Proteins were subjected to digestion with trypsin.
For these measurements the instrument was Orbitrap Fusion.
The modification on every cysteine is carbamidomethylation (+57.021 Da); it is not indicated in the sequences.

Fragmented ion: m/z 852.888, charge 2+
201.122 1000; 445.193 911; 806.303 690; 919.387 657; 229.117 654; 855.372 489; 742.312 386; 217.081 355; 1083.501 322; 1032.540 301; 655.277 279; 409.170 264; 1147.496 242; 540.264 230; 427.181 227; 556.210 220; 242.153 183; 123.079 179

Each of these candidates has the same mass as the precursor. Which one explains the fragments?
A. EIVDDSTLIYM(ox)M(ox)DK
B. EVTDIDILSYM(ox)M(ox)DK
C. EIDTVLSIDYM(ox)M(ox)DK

(B)
The counts of b and y ions that match are 2 for A, 7 for B and 3 for C.

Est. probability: 0.99
Matched peaks:
201.122	a2
445.193	b4
806.303	y6
919.387	y7
229.117	b2
217.081	TD internal
1083.501	y9-CH4SO
655.277	y5-CH4SO
409.170	y3
1147.496	y9
540.264	b5-H2O
427.181	b4-H2O
556.210	y4